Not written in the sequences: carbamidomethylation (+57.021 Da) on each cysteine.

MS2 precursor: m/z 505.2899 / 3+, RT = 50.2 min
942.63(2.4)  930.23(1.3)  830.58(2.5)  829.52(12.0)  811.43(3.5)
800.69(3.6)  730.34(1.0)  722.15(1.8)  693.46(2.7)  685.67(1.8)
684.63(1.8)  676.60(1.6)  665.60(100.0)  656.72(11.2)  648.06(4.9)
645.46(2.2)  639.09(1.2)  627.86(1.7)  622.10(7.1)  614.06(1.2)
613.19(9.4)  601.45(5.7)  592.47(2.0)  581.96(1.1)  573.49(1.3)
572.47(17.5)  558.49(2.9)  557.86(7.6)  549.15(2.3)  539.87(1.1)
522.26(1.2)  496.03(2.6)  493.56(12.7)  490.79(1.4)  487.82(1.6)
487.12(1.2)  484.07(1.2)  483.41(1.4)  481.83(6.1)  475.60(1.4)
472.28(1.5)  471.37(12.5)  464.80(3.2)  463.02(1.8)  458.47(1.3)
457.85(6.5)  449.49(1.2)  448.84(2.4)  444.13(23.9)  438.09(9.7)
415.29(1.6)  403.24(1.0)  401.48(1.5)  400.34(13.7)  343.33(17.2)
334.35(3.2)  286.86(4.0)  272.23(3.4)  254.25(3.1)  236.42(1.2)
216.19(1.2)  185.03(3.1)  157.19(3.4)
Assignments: 157.19 = a2, 254.25 = b3-H2O, 272.23 = b3, 286.86 = y5^2, 334.35 = y6-H2O^2, 343.33 = y6^2, 400.34 = y3 or b4, 438.09 = y11-H2O^3, 444.13 = y11^3, 464.80 = y8^2, 471.37 = y4, 472.28 = y4 13C, 572.47 = y5, 573.49 = y5 13C, 613.19 = y10-H2O^2, 622.10 = y10^2, 656.72 = y11-H2O^2, 665.60 = y11^2, 800.69 = y7, 811.43 = b7-H2O, 829.52 = b7, 830.58 = b7 13C, 942.63 = b8
Sequence: ALSQWKDITAPRK
Posterior probability: 99%
Molecular formula: C68H112N20O19; Calculated mass: 1512.8413 Da; Precursor error: +4.4 ppm; Backbone bonds with an ion: 7 of 12; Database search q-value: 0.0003; Source protein: D-hydantoinase/dihydropyrimidinase (hydA, A0A8G2IYY2); Position in protein: 461-473; Protein's organism: Rhizobium leguminosarum; Measured neutral mass: 1512.848 Da; Stretches of unproven order: A1-L2, Q4-W5, A10-K13

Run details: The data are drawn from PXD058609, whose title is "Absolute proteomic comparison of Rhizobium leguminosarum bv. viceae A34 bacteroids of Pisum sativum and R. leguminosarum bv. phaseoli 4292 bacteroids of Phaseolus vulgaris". Sample conditions: material: root nodule bacteroids. The digestion used trypsin. The instrument in this experiment was LTQ Orbitrap; ions were fragmented by CID. Expect fragment mass errors of up to 0.5 m/z.